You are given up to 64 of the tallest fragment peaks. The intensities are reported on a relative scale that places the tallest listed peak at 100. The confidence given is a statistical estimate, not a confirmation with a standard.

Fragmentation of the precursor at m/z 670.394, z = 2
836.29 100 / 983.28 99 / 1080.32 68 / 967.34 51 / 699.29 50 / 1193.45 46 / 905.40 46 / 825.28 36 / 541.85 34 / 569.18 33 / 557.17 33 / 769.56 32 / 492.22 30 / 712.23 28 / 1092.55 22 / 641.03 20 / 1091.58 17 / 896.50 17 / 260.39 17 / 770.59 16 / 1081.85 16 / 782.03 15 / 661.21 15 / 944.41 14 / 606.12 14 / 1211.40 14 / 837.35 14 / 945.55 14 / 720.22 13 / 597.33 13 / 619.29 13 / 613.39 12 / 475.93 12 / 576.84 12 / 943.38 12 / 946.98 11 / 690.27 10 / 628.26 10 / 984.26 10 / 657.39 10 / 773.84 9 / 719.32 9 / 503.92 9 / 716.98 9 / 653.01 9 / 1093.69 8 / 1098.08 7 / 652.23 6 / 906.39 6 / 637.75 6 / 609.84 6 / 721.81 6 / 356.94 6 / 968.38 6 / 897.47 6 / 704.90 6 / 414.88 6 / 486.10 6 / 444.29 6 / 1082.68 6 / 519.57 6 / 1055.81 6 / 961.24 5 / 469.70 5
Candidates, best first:
1. GAEVFHALAAILK (0.99)
Mods: none
Formula: C63H102N16O16
Intensity explained: 59%
Bonds covered: 11 of 12
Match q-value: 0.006
Neutral mass: 1338.773 Da
Cleavage: one end was not made by the enzyme
Order not shown by the fragments: G1-A2
Assigned peaks:
836.29 100 [y8] / 983.28 99 [y9] / 1080.32 68 [b11] / 967.34 51 [b10] / 699.29 50 [y7] / 1193.45 46 [b12] / 905.40 46 [none] / 825.28 36 [b8] / 541.85 34 [y10^2] / 569.18 33 [none] / 557.17 33 [none] / 769.56 32 [none] / 492.22 30 [y9^2] / 712.23 28 [b7] / 1092.55 22 [none] / 641.03 20 [b6] / 1091.58 17 [none] / 896.50 17 [b9] / 260.39 17 [none] / 770.59 16 [none] / 1081.85 16 [none] / 782.03 15 [none] / 661.21 15 [precursor-H2O^2] / 944.41 14 [none] / 606.12 14 [y11^2] / 1211.40 14 [y11] / 837.35 14 [y8 13C] / 945.55 14 [none] / 720.22 13 [none] / 597.33 13 [b12^2 or y11-H2O^2] / 619.29 13 [none] / 613.39 12 [none] / 475.93 12 [none] / 576.84 12 [none] / 943.38 12 [none] / 946.98 11 [none] / 690.27 10 [none] / 628.26 10 [y6] / 984.26 10 [y9 13C] / 657.39 10 [none] / 773.84 9 [none] / 719.32 9 [none] / 503.92 9 [b5] / 716.98 9 [none] / 653.01 9 [none] / 1093.69 8 [none] / 1098.08 7 [none] / 652.23 6 [none] / 906.39 6 [none] / 637.75 6 [none] / 609.84 6 [none] / 721.81 6 [none] / 356.94 6 [b4] / 968.38 6 [b10 13C] / 897.47 6 [b9 13C] / 704.90 6 [none] / 414.88 6 [none] / 486.10 6 [b5-H2O] / 444.29 6 [y4] / 1082.68 6 [none] / 519.57 6 [none] / 1055.81 6 [none] / 961.24 5 [none] / 469.70 5 [none]

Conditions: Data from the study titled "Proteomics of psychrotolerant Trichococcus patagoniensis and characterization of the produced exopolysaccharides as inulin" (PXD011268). Sample: Trichococcus patagoniensis. Sample details: strain: DSM 18806T; material: cells; treatment: growth at 30 °C; extract: French press lysate, in-gel tryptic digest; fraction: gel slice b. Digestion was done with trypsin. Measured on LTQ Orbitrap (CID). Low-resolution MS/MS; allow 0.5 m/z on fragment masses.